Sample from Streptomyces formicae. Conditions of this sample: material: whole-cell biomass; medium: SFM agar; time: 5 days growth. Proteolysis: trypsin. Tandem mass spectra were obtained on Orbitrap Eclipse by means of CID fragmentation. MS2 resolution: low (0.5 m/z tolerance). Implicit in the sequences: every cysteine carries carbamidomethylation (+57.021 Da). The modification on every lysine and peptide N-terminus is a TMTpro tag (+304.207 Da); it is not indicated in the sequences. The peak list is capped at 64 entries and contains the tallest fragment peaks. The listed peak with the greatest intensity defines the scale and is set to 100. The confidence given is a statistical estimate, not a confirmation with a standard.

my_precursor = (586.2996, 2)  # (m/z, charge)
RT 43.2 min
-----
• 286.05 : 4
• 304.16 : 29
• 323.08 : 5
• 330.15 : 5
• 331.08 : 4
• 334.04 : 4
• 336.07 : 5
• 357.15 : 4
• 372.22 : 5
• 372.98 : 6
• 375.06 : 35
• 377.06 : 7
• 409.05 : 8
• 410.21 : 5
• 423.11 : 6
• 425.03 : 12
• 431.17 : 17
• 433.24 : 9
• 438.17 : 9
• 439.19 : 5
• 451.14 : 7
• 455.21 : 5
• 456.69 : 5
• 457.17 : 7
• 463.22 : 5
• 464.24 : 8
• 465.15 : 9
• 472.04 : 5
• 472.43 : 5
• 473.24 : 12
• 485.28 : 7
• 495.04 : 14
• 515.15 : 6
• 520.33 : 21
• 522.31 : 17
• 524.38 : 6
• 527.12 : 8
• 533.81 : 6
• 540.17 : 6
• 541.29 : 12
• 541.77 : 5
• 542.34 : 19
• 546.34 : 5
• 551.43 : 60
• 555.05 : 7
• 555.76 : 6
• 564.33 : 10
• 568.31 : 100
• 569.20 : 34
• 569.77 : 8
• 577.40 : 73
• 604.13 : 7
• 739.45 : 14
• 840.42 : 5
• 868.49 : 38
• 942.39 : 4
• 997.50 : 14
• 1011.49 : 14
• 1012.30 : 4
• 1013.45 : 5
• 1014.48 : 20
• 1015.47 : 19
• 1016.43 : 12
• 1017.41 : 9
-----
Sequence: GTFEEER
Match probability: 85%
Competing matches: none in contention
Molecular formula: C44[13C]7H79N11[15N]2O18 | Error: +0.4 ppm | Source protein: ANTAR domain-containing protein (KY5_4390, A0A291QCV4) | Position in protein: 277-283 | Taxon: Streptomyces formicae | Observed mass: 1170.585 Da | Residues the ladder does not order: G1-T2, F3-E4
Fragment assignments: 304.16 = y2 | 433.24 = y3 | 463.22 = b2 | 577.40 = precursor-H2O(2+) | 739.45 = b4 | 868.49 = b5 | 997.50 = b6